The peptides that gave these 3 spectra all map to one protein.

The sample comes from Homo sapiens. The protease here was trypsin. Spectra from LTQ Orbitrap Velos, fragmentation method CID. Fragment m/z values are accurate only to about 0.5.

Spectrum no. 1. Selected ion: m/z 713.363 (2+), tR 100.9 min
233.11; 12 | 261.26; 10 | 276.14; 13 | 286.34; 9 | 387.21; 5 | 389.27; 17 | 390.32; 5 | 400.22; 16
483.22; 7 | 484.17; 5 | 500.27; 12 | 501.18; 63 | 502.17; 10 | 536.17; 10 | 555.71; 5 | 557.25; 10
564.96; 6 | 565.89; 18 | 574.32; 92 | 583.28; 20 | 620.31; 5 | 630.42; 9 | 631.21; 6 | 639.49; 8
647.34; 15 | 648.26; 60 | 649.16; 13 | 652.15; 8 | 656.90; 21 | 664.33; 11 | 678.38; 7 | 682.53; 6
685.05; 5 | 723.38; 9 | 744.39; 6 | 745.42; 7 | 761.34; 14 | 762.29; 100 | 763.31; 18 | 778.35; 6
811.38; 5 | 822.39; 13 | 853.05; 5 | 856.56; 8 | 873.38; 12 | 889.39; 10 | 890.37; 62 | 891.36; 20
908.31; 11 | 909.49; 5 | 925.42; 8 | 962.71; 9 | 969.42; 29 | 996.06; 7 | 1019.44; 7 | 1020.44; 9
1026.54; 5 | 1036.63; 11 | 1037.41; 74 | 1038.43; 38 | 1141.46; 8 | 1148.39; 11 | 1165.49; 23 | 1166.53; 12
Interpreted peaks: 233.11 -> a2+ | 389.27 -> b3+ | 390.32 -> b3+ 13C | 400.22 -> y3+ | 483.22 -> y4-H2O+ | 501.18 -> y4+ | 502.17 -> y4+ 13C | 536.17 -> b4+ | 574.32 -> y9-H2O++ | 583.28 -> y9++ | 647.34 -> b5-NH3+ | 648.26 -> y5+ | 649.16 -> y5+ 13C | 656.90 -> y10++ | 664.33 -> b5+ | 744.39 -> y6-H2O+ | 745.42 -> y6-NH3+ | 761.34 -> b6-NH3+ | 762.29 -> y6+ | 763.31 -> y6+ 13C | 778.35 -> b6+ | 873.38 -> y7-NH3+ | 890.37 -> y7+ | 891.36 -> y7+ 13C | 908.31 -> b7-NH3+ | 909.49 -> b7-NH3+ 13C | 925.42 -> b7+ | 1019.44 -> y8-H2O+ | 1020.44 -> y8-NH3+ | 1026.54 -> b8+ | 1037.41 -> y8+ | 1038.43 -> y8+ 13C | 1165.49 -> y9+ | 1166.53 -> y9+ 13C
Leading candidate: IFQFQNFTNTR[Label:13C(6)15N(4)] [very high, 99%]

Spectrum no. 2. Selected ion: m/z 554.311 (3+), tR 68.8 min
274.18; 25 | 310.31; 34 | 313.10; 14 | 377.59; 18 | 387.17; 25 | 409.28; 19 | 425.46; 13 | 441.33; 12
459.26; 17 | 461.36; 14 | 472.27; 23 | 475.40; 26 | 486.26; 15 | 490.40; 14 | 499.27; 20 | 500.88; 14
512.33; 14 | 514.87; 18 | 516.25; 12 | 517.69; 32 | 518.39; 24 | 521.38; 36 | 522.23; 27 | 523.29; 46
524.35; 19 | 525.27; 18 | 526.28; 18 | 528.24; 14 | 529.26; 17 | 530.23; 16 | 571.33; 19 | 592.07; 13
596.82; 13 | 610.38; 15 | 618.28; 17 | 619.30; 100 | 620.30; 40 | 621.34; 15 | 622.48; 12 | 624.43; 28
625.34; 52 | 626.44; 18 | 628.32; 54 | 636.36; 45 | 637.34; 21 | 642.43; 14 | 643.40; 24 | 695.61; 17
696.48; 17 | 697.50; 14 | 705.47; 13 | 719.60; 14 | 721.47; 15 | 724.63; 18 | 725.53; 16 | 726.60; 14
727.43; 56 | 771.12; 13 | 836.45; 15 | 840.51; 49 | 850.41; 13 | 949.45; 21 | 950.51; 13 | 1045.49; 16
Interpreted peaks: 310.31 -> y5++ | 409.28 -> y3+ or y7++ | 472.27 -> b9++ | 486.26 -> b5-H2O+ | 619.30 -> y5+ | 620.30 -> y5+ 13C | 695.61 -> b13++ | 696.48 -> y12++
Leading candidate: DGPPHQVLVVPLHSR[Label:13C(6)15N(4)] [high, 95%]

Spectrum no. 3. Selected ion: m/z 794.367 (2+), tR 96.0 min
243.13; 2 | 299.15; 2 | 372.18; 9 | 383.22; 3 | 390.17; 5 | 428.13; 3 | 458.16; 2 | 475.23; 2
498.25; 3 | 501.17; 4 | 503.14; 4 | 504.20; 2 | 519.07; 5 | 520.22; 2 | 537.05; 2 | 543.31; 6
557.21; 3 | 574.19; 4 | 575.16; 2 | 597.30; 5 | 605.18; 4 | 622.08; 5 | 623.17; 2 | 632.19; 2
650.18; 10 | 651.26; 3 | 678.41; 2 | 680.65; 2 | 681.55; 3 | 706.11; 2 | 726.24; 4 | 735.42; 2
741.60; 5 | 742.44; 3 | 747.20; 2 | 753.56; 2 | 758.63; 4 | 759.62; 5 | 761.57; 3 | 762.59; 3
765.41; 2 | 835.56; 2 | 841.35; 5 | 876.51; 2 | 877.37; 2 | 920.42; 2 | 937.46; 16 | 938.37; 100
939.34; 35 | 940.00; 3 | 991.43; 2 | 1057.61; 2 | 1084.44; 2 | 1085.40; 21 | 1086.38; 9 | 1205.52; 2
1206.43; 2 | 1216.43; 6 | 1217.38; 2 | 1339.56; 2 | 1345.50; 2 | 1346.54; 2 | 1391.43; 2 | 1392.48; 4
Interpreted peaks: 243.13 -> b2+ | 372.18 -> b3+ | 383.22 -> y3+ | 475.23 -> a4+ | 498.25 -> y4+ | 503.14 -> b4+ | 543.31 -> y9++ | 597.30 -> y5+ | 632.19 -> b5-H2O+ | 650.18 -> b5+ | 651.26 -> b5+ 13C | 726.24 -> y6+ | 747.20 -> b6+ | 841.35 -> y7+ | 920.42 -> y8-H2O+ | 938.37 -> y8+ | 939.34 -> y8+ 13C | 991.43 -> b8+ | 1085.40 -> y9+ | 1086.38 -> y9+ 13C | 1205.52 -> b10+ | 1206.43 -> b10+ 13C | 1216.43 -> y10+ | 1217.38 -> y10+ 13C | 1345.50 -> y11+ | 1346.54 -> y11+ 13C
Leading candidate: LEEMFPDEVDTPR[Label:13C(6)15N(4)] [very high, 99%]

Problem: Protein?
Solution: Pre-rRNA-processing protein TSR1 homolog (TSR1, Q2NL82).

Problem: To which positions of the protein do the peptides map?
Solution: DGPPHQVLVVPLHSR (79-93), LEEMFPDEVDTPR (480-492), IFQFQNFTNTR (527-537).

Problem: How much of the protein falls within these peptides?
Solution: 39 of the 804 residues, or 5%.